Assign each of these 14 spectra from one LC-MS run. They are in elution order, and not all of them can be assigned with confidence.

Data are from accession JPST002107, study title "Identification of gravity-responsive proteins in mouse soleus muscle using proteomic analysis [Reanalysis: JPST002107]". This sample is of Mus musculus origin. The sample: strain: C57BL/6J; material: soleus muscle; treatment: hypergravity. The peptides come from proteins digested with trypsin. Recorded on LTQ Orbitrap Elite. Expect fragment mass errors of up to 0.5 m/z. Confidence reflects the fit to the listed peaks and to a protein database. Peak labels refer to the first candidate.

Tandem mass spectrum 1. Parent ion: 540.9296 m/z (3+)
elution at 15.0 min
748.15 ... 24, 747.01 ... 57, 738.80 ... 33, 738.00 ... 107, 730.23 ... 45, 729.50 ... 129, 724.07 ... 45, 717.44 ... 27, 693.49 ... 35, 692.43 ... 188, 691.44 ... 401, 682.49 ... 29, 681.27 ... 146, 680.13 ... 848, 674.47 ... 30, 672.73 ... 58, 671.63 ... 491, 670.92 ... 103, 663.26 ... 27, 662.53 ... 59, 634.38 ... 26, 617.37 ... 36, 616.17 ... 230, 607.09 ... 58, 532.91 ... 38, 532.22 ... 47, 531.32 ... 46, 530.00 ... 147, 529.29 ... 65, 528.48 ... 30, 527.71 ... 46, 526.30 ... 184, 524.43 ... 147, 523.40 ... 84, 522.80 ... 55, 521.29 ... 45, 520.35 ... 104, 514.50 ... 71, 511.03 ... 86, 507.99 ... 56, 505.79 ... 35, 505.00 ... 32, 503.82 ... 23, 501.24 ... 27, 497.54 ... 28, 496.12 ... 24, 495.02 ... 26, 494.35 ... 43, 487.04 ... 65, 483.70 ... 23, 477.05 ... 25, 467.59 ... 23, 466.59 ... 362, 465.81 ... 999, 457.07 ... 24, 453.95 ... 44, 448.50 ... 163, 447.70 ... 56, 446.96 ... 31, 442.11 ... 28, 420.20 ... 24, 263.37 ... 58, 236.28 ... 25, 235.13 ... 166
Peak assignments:
420.20: y3
717.44: y5
465.81: y7++
523.40: y8++
616.17: y9++
680.13: y10++
691.44: b5
738.00: b11++
670.92: y10-H2O++
235.13: a2
692.43: b5 isotope
Peptide call: YVQK[Carbamidomethyl]DGRHC[Carbamidomethyl]C[Carbamidomethyl]LK
Probability: 55%
Alternatives: YVQKD[Carbamidomethyl]GRHC[Carbamidomethyl]C[Carbamidomethyl]LK (15%)

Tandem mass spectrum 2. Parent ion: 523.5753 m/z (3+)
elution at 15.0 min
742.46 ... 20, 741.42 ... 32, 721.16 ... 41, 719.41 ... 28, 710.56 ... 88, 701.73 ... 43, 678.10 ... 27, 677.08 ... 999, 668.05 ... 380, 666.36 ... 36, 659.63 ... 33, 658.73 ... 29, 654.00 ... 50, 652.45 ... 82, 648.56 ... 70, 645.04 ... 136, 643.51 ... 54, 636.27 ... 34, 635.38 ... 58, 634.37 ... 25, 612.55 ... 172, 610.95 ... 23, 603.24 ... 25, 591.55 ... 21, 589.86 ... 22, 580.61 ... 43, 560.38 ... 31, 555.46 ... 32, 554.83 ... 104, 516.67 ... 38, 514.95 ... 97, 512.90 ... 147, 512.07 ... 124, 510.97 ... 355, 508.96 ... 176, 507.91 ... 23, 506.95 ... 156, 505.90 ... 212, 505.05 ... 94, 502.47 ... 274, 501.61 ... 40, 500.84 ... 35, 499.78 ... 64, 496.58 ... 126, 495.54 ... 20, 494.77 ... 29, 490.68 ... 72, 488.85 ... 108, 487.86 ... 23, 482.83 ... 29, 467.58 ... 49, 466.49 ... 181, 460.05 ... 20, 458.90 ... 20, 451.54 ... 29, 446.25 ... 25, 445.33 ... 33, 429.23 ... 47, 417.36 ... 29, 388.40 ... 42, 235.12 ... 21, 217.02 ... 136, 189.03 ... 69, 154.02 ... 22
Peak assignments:
445.33: y3
560.38: y4
554.83: y9++
612.55: y10++
677.08: y11++
217.02: b2
505.05: b9++
668.05: y11-H2O++
Peptide call: SEEDM[Oxidation]KGSEDLK[Carbamidomethyl]K
Probability: 40%
Alternatives: SEEDM[Oxidation]KGSED[Carbamidomethyl]LKK (20%)

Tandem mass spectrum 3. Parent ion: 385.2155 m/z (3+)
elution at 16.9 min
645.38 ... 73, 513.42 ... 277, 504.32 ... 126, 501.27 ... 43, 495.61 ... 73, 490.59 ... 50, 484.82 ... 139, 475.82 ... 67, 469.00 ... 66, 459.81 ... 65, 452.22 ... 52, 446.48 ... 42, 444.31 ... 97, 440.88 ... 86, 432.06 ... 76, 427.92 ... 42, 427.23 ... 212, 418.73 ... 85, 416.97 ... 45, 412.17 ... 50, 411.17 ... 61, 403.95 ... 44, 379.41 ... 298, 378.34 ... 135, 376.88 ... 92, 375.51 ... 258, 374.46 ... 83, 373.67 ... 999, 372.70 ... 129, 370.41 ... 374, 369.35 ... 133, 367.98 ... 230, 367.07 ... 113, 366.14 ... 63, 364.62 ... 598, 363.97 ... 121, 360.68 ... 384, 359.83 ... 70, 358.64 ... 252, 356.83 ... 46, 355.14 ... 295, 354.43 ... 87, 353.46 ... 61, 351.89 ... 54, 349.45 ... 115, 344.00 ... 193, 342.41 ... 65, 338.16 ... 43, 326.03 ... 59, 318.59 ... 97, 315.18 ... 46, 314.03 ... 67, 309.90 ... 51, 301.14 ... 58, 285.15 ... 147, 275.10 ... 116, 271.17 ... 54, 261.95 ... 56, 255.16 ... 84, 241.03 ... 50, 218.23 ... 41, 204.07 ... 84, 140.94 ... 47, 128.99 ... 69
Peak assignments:
218.23: y2
444.31: y4
645.38: y6
484.82: y9++
301.14: b2
255.16: b4++
504.32: b9++
355.14: b3-NH3
427.23: y8++ or y4-NH3
379.41: parent-H2O+++
Peptide call: K[Carbamidomethyl]DAHSNLLAK
Probability: 30%
Alternatives: KD[Carbamidomethyl]AHSNLLAK (25%); [Carbamidomethyl]-KDAHSNLLAK (20%)

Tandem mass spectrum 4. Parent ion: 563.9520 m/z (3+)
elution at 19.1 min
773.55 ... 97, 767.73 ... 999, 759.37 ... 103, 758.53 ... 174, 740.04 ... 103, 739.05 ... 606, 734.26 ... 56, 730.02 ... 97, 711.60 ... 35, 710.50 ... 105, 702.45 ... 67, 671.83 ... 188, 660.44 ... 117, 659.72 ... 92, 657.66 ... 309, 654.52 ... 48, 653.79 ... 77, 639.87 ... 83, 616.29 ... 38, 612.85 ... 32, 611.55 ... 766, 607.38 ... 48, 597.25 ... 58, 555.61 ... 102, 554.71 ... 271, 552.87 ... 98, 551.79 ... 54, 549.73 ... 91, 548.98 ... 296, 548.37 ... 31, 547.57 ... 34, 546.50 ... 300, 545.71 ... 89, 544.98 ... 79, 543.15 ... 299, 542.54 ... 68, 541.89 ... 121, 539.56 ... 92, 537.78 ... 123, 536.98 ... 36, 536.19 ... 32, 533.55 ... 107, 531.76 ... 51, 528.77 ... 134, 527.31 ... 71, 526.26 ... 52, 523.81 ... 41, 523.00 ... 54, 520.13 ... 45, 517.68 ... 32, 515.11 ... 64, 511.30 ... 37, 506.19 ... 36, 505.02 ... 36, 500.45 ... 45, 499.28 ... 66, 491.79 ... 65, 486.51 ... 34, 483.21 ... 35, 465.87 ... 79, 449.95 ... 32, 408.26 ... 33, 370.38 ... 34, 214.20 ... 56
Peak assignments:
546.50: y4
616.29: y10++
659.72: y11++
710.50: y12++
739.05: y13++
767.73: y14++
214.20: b2
730.02: y13-H2O++
758.53: b14++ or y14-H2O++
547.57: y4 isotope
Peptide call: [Carbamidomethyl]-VGGTSDVEVNEKKDR
Probability: 30%
Alternatives: VGGTSDVE[Carbamidomethyl]VNEKKDR (10%); VGGTSDVEVNE[Carbamidomethyl]KKDR (10%)

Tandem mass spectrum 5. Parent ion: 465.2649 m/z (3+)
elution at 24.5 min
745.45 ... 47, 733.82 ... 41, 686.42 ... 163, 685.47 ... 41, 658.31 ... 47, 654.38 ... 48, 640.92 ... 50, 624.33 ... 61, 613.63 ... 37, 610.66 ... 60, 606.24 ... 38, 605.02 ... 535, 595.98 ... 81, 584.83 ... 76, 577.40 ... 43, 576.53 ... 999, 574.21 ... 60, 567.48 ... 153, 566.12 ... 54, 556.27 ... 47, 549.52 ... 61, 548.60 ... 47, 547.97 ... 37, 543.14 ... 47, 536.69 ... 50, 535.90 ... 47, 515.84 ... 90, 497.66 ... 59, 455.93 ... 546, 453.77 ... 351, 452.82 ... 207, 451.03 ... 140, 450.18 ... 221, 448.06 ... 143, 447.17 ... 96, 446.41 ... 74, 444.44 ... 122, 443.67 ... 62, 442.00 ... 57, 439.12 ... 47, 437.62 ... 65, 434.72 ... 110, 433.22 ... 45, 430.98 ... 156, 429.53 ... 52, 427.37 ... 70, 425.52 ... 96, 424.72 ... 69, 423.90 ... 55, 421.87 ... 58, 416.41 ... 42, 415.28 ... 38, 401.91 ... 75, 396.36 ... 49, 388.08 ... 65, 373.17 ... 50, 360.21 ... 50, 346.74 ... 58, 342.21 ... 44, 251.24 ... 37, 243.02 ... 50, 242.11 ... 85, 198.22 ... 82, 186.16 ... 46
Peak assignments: no assignments
Peptide call: unknown

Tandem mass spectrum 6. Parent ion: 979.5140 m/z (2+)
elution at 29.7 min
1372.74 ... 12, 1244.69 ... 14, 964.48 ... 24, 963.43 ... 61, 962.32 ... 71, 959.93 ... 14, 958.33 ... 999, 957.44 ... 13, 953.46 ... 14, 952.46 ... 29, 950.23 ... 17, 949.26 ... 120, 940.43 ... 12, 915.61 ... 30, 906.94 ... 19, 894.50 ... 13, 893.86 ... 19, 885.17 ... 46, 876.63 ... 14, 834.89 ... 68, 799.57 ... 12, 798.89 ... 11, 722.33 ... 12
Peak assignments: no assignments
Peptide call: not identified

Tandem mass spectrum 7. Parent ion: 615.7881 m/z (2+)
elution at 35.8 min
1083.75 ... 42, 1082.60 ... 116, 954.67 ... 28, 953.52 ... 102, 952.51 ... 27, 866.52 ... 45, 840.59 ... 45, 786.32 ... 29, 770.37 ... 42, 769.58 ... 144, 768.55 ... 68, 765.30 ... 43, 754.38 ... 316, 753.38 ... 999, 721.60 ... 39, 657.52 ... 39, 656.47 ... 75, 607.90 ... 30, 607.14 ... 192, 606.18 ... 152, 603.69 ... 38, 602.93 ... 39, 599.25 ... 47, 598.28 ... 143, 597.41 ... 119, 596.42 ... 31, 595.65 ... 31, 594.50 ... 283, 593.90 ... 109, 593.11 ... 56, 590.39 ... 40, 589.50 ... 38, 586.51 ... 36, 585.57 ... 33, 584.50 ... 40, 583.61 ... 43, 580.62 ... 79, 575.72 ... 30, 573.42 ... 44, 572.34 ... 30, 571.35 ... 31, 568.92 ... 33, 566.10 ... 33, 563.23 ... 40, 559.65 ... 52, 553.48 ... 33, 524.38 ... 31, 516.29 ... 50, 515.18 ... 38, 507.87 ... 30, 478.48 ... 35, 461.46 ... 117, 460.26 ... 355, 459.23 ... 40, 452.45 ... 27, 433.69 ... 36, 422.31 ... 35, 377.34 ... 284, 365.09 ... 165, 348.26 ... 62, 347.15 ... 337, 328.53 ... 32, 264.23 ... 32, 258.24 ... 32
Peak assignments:
422.31: y3
656.47: y5
753.38: y6
377.34: y6++
866.52: y7
264.23: b2
365.09: b3
478.48: b4
347.15: b3-H2O
460.26: b4-H2O
607.14: parent-H2O++
461.46: b4-H2O isotope
657.52: y5 isotope
754.38: y6 isotope
Peptide call: [Carbamyl]-GYTLPPHC[Carbamidomethyl]SR
Probability: 85%
Alternatives: none in contention
Cleavages seen: 5 of 9

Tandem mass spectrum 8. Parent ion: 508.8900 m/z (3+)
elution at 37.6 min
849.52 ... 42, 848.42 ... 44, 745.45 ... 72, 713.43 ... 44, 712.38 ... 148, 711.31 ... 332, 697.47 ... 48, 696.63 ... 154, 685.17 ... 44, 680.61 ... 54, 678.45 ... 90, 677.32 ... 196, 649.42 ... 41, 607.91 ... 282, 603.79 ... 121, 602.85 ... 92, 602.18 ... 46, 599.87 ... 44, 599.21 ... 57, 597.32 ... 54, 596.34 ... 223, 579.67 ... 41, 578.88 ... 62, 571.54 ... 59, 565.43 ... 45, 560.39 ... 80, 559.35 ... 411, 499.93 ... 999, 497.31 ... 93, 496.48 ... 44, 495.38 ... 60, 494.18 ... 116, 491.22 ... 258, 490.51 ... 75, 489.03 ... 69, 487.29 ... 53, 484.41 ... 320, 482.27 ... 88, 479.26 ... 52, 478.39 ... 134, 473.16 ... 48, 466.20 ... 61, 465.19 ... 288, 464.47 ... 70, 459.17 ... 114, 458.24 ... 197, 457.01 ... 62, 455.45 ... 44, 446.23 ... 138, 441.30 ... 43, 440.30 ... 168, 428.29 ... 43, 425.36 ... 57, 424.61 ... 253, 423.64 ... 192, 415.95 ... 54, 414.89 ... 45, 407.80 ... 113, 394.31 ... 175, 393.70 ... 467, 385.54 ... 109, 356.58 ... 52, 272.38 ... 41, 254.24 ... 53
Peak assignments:
482.27: y3
596.34: y4
711.31: y5
848.42: y6
424.61: y6++
491.22: b3
407.80: b5++
465.19: b6++ or y3-NH3
677.32: b4 or y9++
597.32: y4 isotope
712.38: y5 isotope
Peptide call: [Carbamidomethyl]-NRYWHDNC[Carbamidomethyl]FR
Probability: 60%
Alternatives: none in contention

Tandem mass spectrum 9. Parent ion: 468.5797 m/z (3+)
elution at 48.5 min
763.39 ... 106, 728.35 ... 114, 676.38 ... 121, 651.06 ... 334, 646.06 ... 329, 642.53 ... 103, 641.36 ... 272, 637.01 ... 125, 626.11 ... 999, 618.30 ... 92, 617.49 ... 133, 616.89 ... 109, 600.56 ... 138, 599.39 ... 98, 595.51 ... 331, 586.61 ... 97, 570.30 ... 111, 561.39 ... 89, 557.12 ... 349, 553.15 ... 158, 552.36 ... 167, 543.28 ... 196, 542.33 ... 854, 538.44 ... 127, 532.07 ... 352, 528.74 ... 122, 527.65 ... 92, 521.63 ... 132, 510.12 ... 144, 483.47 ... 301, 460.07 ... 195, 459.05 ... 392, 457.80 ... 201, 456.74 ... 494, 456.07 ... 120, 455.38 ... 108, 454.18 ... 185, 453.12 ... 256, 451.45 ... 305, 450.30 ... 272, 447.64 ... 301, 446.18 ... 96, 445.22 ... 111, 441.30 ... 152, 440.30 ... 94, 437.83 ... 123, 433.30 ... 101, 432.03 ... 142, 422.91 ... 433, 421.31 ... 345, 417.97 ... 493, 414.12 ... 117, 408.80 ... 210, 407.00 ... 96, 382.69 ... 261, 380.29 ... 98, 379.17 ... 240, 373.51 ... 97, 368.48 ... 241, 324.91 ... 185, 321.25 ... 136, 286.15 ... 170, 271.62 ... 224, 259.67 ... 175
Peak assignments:
379.17: y3
542.33: y4
641.36: y5
321.25: y5++
728.35: y6
595.51: y9++
646.06: y10++
676.38: b5
763.39: b6
432.03: b7++
543.28: y4 isotope
642.53: y5 isotope
Peptide call: LTKE[Carbamidomethyl]FSVYMTK
Probability: 35%
Alternatives: LTK[Carbamidomethyl]EFSVYMTK (30%)

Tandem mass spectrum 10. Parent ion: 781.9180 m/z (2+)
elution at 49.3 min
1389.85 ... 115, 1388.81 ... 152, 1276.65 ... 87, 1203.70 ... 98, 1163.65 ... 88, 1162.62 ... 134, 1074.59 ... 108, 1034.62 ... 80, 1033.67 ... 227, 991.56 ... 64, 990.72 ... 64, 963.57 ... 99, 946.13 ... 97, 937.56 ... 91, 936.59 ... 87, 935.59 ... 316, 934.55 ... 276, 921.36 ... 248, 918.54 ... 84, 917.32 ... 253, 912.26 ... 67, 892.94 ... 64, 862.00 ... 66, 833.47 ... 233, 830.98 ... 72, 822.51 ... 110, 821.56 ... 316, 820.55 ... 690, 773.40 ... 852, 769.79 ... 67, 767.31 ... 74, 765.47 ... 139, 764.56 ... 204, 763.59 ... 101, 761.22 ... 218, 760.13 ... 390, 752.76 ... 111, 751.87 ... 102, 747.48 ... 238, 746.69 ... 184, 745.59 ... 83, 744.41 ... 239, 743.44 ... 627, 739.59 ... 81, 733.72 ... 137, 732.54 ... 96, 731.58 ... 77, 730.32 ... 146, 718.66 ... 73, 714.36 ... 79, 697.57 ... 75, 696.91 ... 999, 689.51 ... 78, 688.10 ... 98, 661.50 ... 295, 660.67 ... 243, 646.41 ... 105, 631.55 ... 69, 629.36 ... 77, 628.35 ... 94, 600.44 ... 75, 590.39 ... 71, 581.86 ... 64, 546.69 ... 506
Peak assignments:
763.59: y6
820.55: y7
935.59: y8
546.69: y9++
746.69: y12++
628.35: b5
743.44: b6
963.57: b8
1162.62: b10
581.86: b10++
1388.81: b12
1074.59: y9-NH3
773.40: parent-H2O++
744.41: b6 isotope
821.56: y7 isotope
936.59: y8 isotope
1163.65: b10 isotope
1389.85: b12 isotope
Peptide call: ATIE[Carbamidomethyl]RDGYAQILR
Probability: 40%
Alternatives: [Carbamidomethyl]-ATIERDGYAQILR (30%)

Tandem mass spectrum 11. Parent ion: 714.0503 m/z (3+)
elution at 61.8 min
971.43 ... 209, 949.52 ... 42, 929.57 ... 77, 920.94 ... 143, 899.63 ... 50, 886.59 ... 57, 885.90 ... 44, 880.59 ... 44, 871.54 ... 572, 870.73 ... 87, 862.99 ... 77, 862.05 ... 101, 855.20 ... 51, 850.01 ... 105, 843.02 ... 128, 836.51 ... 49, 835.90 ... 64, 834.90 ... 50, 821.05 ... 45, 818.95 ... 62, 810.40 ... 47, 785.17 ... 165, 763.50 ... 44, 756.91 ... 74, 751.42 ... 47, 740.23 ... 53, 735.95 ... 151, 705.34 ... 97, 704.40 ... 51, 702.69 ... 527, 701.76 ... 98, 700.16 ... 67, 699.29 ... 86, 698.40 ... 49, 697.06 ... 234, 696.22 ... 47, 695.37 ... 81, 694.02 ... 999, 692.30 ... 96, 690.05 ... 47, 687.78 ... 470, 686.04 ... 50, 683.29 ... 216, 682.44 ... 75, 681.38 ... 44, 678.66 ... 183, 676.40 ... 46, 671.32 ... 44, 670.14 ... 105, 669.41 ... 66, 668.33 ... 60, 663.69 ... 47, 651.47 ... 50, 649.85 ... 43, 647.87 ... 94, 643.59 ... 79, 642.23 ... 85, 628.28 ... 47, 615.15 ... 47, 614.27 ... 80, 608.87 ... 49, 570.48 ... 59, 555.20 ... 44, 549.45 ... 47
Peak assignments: no assignments
Peptide call: no peptide assigned

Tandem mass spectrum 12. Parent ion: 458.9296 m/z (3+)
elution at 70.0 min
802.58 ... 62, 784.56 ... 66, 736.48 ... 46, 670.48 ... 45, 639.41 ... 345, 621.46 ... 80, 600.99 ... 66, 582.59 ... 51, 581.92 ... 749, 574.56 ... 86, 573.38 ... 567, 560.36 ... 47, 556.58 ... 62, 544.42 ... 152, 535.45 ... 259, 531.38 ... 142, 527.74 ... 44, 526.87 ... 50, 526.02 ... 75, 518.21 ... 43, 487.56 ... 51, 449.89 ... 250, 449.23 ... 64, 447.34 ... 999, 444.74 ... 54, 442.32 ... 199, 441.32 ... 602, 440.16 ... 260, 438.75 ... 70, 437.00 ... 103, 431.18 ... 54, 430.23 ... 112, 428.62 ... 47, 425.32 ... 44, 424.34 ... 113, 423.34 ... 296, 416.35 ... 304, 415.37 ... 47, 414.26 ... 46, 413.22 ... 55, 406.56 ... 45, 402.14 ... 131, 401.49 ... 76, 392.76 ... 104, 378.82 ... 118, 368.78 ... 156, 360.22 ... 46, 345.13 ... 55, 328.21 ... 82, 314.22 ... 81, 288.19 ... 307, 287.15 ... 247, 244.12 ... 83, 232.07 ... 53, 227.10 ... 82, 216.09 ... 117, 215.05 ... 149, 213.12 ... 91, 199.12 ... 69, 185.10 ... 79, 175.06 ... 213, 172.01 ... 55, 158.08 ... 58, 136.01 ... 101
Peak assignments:
175.06: y1
288.19: y2
573.38: y4
287.15: y4++
736.48: y5
368.78: y5++
531.38: y8++
581.92: y9++
213.12: b2
314.22: b3
639.41: b6
802.58: b7
402.14: b7++
544.42: b9++
600.99: b10++
441.32: y3-H2O
621.46: b6-H2O
392.76: b7-H2O++
449.89: b8-H2O++
535.45: b9-H2O++
185.10: a2
136.01: imm(Y)
442.32: y3-H2O isotope
574.56: y4 isotope
Peptide call: VLTPDLYNK[Carbamyl]LR
Probability: 90%
Alternatives: none in contention
Cleavages seen: 6 of 10

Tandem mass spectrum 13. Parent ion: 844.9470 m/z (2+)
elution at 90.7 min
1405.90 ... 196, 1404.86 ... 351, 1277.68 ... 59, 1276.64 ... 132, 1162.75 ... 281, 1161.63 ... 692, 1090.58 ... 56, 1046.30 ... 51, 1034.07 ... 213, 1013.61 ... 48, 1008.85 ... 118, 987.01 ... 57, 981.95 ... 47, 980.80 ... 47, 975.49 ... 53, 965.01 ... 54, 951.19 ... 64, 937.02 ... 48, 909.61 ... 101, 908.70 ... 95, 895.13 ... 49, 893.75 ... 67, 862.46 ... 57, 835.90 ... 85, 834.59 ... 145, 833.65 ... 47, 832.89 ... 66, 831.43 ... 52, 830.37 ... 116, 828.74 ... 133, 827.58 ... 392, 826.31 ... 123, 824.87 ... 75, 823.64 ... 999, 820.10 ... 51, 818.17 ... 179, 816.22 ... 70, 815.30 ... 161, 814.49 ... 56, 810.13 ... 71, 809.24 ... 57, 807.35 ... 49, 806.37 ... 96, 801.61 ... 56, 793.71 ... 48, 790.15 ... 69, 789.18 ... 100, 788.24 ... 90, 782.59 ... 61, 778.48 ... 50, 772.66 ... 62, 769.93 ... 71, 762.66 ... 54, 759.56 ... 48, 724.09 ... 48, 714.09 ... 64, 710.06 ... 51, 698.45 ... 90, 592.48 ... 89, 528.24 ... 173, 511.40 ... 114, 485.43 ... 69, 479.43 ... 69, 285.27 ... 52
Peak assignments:
479.43: y4
592.48: y5
806.37: y7
1161.63: y10
1276.64: y11
1404.86: y13
285.27: b2
528.24: b5
698.45: b13++
511.40: b5-NH3
835.90: parent-H2O++
807.35: y7 isotope
1162.75: y10 isotope
1277.68: y11 isotope
1405.90: y13 isotope
Peptide call: LK[Carbamyl]GADPEETILNAFK
Probability: 55%
Alternatives: [Carbamyl]-LKGADPEETILNAFK (30%)

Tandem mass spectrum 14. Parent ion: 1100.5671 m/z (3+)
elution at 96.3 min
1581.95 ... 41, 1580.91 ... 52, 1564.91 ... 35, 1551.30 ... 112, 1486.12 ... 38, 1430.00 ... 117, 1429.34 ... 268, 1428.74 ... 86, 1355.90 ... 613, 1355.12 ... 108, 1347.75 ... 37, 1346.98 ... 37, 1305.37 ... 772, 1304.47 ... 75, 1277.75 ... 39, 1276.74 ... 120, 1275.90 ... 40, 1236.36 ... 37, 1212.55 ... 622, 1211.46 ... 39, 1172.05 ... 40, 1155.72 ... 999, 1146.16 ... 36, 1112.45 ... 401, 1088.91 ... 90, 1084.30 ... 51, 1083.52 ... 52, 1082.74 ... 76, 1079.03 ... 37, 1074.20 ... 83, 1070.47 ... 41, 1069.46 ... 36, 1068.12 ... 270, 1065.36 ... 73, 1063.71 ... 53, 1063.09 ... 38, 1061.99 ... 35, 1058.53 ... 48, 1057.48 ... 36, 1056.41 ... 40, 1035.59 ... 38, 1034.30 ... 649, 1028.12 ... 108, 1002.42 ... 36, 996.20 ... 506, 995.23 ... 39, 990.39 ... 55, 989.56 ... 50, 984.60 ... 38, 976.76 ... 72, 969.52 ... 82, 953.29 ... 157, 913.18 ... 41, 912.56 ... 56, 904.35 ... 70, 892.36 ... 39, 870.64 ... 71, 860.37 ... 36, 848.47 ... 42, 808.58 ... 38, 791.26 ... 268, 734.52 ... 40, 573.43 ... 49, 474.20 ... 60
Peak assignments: no assignments
Peptide call: no confident match